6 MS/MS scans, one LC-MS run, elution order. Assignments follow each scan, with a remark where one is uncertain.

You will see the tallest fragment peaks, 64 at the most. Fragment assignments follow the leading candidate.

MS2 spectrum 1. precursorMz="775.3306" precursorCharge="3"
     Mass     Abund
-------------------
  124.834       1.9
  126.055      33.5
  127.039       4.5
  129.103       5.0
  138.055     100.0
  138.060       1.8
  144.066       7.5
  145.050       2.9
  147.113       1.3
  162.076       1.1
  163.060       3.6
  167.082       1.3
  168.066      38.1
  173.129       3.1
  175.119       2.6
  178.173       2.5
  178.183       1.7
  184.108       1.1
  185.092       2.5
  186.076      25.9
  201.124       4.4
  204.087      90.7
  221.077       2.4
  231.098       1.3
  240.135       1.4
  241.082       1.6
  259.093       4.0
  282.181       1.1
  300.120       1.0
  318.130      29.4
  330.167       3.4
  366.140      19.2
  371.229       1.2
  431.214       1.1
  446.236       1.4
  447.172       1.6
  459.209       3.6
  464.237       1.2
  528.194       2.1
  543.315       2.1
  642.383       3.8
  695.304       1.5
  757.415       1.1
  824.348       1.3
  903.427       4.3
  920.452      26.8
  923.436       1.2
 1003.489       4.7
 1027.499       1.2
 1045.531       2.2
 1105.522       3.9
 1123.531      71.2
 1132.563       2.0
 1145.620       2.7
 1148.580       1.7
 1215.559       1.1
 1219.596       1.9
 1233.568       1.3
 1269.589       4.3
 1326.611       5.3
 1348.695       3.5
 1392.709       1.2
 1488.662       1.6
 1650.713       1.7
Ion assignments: 147.113 (y1); 201.124 (b2); 129.103 (y1-18); 282.181 (b3-18); 173.129 (a2); 138.055 (HexNAc fragment oxonium); 144.066 (HexNAc fragment oxonium); 168.066 (HexNAc-2H2O oxonium); 186.076 (HexNAc-H2O oxonium); 204.087 (HexNAc oxonium); 366.140 (HexHexNAc oxonium); 528.194 (Hex2HexNAc oxonium); 920.452 (Y0); 1123.531 (Y1); 1269.589 (Y1+Fuc); 1326.611 (Y2); 1488.662 (Y3); 1650.713 (Y4)
Candidate: LSVEC[Carbamidomethyl]ANK carrying about 1404 Da of N-glycan of unsettled composition, probability 0.90
Precursor neutral mass: 2322.970 Da

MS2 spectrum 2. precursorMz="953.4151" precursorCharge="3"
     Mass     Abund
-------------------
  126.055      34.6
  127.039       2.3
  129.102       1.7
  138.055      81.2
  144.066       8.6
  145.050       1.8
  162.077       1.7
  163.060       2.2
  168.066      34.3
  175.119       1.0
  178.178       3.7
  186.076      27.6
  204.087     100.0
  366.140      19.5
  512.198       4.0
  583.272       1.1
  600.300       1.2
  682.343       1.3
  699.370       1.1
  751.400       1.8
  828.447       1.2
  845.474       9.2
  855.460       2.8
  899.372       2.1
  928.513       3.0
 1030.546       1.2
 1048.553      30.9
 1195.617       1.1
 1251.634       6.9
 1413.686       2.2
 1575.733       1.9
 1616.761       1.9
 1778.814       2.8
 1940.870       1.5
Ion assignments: 600.300 (b6); 699.370 (b7); 129.102 (y1-18); 583.272 (b6-17); 682.343 (b7-17); 138.055 (HexNAc fragment oxonium); 144.066 (HexNAc fragment oxonium); 168.066 (HexNAc-2H2O oxonium); 186.076 (HexNAc-H2O oxonium); 204.087 (HexNAc oxonium); 366.140 (HexHexNAc oxonium); 512.198 (HexHexNAcFuc oxonium); 845.474 (Y0); 1048.553 (Y1); 1251.634 (Y2); 1413.686 (Y3); 1575.733 (Y4)
Candidate: AN[Glycan:HexNAc6Hex4Fuc1]ATIEVK, probability 0.90
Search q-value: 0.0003; Precursor neutral mass: 2857.223 Da

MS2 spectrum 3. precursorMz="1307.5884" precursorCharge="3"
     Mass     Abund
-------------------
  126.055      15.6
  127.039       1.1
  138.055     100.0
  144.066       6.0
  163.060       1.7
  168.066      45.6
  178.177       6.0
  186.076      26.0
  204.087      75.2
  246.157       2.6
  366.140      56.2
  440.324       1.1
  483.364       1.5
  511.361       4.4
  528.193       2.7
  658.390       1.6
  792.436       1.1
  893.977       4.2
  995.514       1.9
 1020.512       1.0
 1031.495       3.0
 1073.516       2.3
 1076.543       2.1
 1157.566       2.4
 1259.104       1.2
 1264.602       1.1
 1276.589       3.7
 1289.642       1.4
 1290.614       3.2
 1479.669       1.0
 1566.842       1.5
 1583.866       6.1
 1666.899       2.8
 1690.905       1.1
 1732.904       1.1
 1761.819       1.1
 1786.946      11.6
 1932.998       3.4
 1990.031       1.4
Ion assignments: none
Candidate: no reliable match
Precursor neutral mass: 3919.743 Da

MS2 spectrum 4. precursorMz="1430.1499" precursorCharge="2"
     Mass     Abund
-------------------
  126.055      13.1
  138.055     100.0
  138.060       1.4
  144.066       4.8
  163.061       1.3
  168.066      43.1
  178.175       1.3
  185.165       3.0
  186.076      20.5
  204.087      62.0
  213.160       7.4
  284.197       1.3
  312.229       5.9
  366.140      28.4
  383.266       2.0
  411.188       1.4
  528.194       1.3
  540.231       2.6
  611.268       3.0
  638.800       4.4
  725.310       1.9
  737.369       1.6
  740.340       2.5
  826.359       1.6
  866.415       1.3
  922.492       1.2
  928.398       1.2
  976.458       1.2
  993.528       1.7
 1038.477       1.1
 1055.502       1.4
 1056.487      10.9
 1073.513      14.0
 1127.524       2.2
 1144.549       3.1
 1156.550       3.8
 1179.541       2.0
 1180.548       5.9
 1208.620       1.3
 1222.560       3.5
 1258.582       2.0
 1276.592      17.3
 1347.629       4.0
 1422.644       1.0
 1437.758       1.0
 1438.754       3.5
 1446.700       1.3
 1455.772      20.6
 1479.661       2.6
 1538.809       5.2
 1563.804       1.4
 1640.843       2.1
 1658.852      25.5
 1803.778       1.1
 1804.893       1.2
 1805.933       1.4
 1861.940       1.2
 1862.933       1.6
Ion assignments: 976.458 (y9); 1073.513 (y10); 1144.549 (y11); 213.160 (b2); 312.229 (b3); 383.266 (b4); 922.492 (b9); 993.528 (b10); 1208.620 (b12); 1055.502 (y10-18); 1056.487 (y10-17); 1127.524 (y11-17); 185.165 (a2); 138.055 (HexNAc fragment oxonium); 144.066 (HexNAc fragment oxonium); 168.066 (HexNAc-2H2O oxonium); 186.076 (HexNAc-H2O oxonium); 204.087 (HexNAc oxonium); 366.140 (HexHexNAc oxonium); 528.194 (Hex2HexNAc oxonium); 1455.772 (Y0); 1658.852 (Y1); 1861.940 (Y2); 284.197 (LVA internal); 411.188 (PPSE internal); 540.231 (PPSEE internal); 611.268 (PPSEEA internal); 1862.933 (Y2 13C)
Candidate: VLVAPPSEEAN[Glycan:HexNAc3Hex4Fuc1]TTK, probability 0.90
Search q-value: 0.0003; Precursor neutral mass: 2858.285 Da

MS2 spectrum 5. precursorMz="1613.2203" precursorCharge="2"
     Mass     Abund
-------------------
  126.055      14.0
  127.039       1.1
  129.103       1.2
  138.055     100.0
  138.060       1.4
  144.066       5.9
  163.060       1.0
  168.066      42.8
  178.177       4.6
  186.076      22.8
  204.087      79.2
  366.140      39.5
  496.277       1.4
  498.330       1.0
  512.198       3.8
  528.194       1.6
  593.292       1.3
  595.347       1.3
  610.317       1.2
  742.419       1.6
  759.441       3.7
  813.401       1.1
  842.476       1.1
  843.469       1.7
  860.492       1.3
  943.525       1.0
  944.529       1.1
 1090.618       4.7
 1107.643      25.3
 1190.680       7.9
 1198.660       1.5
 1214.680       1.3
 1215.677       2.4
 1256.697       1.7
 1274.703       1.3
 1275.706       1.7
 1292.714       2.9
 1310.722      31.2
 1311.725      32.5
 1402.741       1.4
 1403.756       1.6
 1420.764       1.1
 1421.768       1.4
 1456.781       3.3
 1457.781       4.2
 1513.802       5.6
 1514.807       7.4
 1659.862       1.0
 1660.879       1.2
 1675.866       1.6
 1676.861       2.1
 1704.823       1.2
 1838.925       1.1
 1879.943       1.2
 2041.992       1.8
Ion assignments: 496.277 (y4); 610.317 (y5); 498.330 (b5); 759.441 (b7); 860.492 (b8); 129.103 (y1-18); 593.292 (y5-17); 595.347 (b6-17); 742.419 (b7-17); 842.476 (b8-18); 843.469 (b8-17); 943.525 (b9-18); 138.055 (HexNAc fragment oxonium); 144.066 (HexNAc fragment oxonium); 168.066 (HexNAc-2H2O oxonium); 186.076 (HexNAc-H2O oxonium); 204.087 (HexNAc oxonium); 366.140 (HexHexNAc oxonium); 512.198 (HexHexNAcFuc oxonium); 528.194 (Hex2HexNAc oxonium); 1107.643 (Y0); 1310.722 (Y1); 1456.781 (Y1+Fuc); 1513.802 (Y2); 1659.862 (Y2+Fuc); 1675.866 (Y3); 944.529 (b9-18 13C); 1311.725 (Y1 13C); 1457.781 (Y1+Fuc 13C); 1514.807 (Y2 13C); 1660.879 (Y2+Fuc 13C); 1676.861 (Y3 13C)
Candidate: VLTLANFTTK, glycosylated (about 2118 Da of glycan, composition uncertain), probability 0.90
Precursor neutral mass: 3224.426 Da

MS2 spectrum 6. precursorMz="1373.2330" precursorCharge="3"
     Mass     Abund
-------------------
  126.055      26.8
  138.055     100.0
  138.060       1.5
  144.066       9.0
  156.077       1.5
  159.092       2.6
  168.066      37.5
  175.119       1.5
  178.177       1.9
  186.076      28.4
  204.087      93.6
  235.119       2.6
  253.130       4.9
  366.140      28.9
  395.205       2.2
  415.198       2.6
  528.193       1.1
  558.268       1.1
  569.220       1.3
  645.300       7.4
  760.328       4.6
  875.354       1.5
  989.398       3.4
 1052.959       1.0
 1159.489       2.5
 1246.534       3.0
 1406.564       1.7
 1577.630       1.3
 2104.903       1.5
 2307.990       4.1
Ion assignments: 175.119 (y1); 395.205 (y3); 558.268 (y4); 645.300 (y5); 760.328 (y6); 875.354 (y7); 989.398 (y8); 1246.534 (y11); 1406.564 (y12); 1577.630 (y14); 415.198 (b3); 138.055 (HexNAc fragment oxonium); 144.066 (HexNAc fragment oxonium); 168.066 (HexNAc-2H2O oxonium); 186.076 (HexNAc-H2O oxonium); 204.087 (HexNAc oxonium); 366.140 (HexHexNAc oxonium); 528.193 (Hex2HexNAc oxonium); 1052.959 (Y0(2+)); 2104.903 (Y0); 2307.990 (Y1); 159.092 (imm(W))
Candidate: LDWLGNC[Carbamidomethyl]SGLNDDSYGYR plus an N-glycan near 2013 Da; its composition is open, probability 0.90
Precursor neutral mass: 4116.677 Da

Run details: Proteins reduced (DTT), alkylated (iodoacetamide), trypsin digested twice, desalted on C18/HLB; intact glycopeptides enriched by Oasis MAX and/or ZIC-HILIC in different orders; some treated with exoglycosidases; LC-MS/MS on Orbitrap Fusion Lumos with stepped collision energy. Sample details: organism: Mus musculus; material: brain; treatment: sialidase. Proteins were subjected to digestion with trypsin. The instrument in this experiment was Orbitrap Fusion Lumos; ions were fragmented by HCD.